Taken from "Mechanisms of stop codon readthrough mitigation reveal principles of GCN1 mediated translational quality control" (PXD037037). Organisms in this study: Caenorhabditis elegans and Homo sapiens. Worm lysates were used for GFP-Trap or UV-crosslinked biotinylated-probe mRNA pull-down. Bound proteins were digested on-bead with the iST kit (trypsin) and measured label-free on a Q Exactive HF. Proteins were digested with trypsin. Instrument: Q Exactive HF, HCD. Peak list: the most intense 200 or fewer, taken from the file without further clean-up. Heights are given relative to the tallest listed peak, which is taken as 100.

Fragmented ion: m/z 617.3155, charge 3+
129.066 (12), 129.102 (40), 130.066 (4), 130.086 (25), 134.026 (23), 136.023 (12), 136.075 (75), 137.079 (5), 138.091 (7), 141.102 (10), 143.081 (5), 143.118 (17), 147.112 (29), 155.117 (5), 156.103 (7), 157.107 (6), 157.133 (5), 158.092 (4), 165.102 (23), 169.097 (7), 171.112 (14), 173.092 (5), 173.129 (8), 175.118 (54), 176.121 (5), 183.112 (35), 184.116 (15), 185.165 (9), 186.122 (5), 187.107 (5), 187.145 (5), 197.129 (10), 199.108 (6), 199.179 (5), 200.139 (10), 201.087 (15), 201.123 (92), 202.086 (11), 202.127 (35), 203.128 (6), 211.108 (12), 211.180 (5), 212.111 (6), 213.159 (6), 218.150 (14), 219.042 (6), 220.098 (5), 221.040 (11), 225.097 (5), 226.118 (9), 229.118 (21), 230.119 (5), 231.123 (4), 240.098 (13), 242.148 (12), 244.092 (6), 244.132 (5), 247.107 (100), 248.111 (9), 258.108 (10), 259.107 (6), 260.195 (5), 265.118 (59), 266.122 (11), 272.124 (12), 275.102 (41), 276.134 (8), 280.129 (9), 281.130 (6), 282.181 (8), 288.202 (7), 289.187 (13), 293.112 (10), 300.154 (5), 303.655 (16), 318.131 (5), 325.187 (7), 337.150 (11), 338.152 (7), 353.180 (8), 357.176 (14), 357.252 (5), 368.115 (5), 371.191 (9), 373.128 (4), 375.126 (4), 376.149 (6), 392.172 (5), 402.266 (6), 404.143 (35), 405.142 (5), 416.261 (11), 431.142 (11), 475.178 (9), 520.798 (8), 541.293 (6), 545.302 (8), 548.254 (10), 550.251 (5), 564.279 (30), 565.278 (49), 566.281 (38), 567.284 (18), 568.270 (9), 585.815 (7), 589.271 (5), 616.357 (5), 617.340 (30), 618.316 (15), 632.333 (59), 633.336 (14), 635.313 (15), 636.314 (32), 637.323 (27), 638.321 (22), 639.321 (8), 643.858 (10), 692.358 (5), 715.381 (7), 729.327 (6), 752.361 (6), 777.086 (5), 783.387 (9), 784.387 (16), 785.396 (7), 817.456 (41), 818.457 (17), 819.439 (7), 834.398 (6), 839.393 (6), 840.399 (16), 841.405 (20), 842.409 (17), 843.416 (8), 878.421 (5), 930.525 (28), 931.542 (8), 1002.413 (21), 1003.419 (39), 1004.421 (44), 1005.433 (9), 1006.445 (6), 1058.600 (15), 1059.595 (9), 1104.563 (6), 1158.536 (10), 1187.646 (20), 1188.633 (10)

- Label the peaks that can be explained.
  m/z 175.118: y(1) +R
m/z 288.202: y(2) +I
m/z 416.261: y(3) +Q
m/z 545.302: y(4) +E
m/z 632.333: y(5) +S
m/z 817.456: y(6) +K[Carbamidomethyl]
m/z 930.525: y(7) +L
m/z 1058.600: y(8) +Q
m/z 1187.646: y(9) +E
m/z 643.858: y(10)^2 +V
m/z 293.112: b(2) +EY
m/z 157.107: y(1)-18
m/z 158.092: y(1)-17
m/z 520.798: y(8)-18^2
m/z 585.815: y(9)-17^2
m/z 275.102: b(2)-18
m/z 404.143: b(3)-18
m/z 475.178: b(4)-18
m/z 265.118: a(2)
m/z 242.148: internal AAV
m/z 272.124: internal EAA
m/z 300.154: internal AVE
m/z 353.180: internal EQL-18
m/z 357.176: internal VEQ
m/z 371.191: internal EQL
m/z 136.075: imm(Y)
m/z 137.079: imm(Y)+i
m/z 176.121: y(1)+i
m/z 266.122: a(2)+i
m/z 633.336: y(5)+i
m/z 818.457: y(6)+i
m/z 1059.595: y(8)+i

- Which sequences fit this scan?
  EYEAAVEQLK[Carbamidomethyl]SEQIR
Estimated confidence: 90%